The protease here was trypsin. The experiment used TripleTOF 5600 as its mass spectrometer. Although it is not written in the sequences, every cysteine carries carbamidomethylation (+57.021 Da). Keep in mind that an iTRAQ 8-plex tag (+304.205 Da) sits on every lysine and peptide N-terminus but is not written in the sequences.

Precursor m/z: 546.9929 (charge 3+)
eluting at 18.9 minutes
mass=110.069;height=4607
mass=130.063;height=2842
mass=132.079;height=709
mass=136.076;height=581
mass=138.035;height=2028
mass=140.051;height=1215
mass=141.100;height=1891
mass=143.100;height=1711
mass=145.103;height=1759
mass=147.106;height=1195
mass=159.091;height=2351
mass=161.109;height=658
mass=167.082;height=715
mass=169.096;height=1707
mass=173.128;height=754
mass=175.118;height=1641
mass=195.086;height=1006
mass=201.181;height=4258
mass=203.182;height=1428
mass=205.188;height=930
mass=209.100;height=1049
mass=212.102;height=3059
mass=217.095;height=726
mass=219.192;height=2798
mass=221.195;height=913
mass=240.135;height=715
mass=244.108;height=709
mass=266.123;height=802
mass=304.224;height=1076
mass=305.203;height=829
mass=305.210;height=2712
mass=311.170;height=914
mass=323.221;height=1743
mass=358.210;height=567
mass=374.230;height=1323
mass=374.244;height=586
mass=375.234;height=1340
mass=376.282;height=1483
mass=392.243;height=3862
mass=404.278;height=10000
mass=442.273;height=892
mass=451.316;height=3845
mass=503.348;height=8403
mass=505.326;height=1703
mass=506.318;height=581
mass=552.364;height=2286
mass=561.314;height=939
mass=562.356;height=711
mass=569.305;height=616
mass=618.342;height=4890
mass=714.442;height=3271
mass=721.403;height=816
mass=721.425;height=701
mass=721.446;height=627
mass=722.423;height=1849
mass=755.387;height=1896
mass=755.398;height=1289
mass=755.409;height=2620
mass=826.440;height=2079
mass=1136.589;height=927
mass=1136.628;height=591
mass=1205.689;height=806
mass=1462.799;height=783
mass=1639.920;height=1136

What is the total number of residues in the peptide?
12 residues in total.

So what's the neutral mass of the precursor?
Applying (m/z − 1.00728) × 3 yields 1637.957 Da.

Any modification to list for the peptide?
No.

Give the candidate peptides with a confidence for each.
VVPNVAHGWTVR
Estimated confidence: high
Could also be: nothing close

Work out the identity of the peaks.
110.069: immonium H
159.091: immonium W
175.118: y1
266.123: internal AHG
305.210: intact tag
311.170: internal VPN
358.210: y3-NH3
375.234: y3
376.282: a1
404.278: b1
503.348: b2
561.314: y4
618.342: y5
714.442: b4
755.398: y6
826.440: y7
1136.589: y10